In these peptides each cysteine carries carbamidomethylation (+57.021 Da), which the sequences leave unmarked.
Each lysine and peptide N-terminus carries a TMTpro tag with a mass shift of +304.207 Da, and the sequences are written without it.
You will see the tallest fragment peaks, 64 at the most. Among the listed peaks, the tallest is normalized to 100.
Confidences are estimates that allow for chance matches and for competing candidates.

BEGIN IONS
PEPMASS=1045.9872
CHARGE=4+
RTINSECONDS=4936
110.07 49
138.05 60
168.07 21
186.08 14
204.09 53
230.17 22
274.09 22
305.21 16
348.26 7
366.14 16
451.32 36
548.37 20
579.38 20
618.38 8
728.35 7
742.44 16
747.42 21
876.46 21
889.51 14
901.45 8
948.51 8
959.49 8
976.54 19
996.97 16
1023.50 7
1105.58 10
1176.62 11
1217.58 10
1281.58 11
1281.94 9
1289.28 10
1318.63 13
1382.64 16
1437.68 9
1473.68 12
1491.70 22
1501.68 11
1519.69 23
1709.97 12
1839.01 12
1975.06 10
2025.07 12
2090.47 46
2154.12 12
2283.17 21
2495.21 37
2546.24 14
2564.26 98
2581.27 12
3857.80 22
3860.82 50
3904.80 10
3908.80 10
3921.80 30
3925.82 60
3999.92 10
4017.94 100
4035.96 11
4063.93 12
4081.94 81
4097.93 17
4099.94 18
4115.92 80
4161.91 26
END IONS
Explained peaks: Imm-H = 110.07, whole tag = 305.21, a1 = 348.26, y1 = 451.32, y2 = 579.38, b3 = 618.38, y3 = 742.44, b4 = 747.42, b5 = 876.46, y4 = 889.51, b6-CH4SO = 959.49, y5 = 976.54, b6 = 1023.50, y6 = 1105.58, y7 = 1176.62, b8-CH4SO = 1217.58, b8 = 1281.58, b9-CH4SO = 1318.63, b9 = 1382.64, a10 = 1491.70, b10-H2O = 1501.68, b10 = 1519.69, y9 = 1709.97, y10 = 1839.01, y12 = 2025.07, y13 = 2154.12, y14 = 2283.17, y17-H3PO4 = 2564.26
Leading candidate: AELEEM(+15.99)EETHPS(+79.97)DEEGEETKAESFYQK - very high, 99%
Modifications: oxidation on M6 and phosphorylation on S12
Formula: C157[13C]21H274N35[15N]6O69PS
Monoisotopic mass: 4179.9177 Da
Error: +0.5 ppm
Bond coverage: 19 of 26
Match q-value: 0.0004
Neutral mass: 4179.920 Da
Residues whose order the peaks leave open: A1-L3, P11-D13, G16-E17, T19-K20

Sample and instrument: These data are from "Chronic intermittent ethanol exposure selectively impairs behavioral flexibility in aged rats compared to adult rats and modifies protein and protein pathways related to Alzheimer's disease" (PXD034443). This one is from Rattus norvegicus. The sample: material: hippocampus; time: aged (70 weeks old at start); extract: phosphopeptide enrichment; tmt mix: ethanol gavage and water gavage rats; fraction: 4. The proteins had been digested by trypsin. Mass spectrometer used: Q Exactive HF.